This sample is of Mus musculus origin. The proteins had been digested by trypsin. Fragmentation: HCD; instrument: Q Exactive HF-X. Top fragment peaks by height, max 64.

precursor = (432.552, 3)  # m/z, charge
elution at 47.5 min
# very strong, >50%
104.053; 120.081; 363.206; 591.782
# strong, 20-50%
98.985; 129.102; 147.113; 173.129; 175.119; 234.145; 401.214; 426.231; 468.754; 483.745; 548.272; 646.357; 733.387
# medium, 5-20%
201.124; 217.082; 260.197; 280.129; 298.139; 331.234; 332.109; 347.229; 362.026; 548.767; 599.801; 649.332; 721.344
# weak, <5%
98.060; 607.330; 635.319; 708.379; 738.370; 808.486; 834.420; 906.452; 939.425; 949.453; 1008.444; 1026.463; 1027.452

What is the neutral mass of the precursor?
It is 1294.634 Da, since (m/z − 1.00728) × 3 gives that value.

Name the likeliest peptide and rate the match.
LSEDLMEFRR
How sure: near certain

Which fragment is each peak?
immonium M 104.053
immonium F 120.081
a2+ 173.129
y1+ 175.119
b2+ 201.124
int. SE 217.082
int. SED 332.109
y6++ 426.231
y7++ 483.745
y8++ 548.272
y9++ 591.782
y4+ 607.330
y5-NH3+ 721.344
y5+ 738.370
y6-NH3+ 834.420
y7-NH3+ 949.453

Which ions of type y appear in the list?
y1, y4, y5, y6, y7, y8 and y9.

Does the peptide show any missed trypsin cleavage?
1 in total, after R9.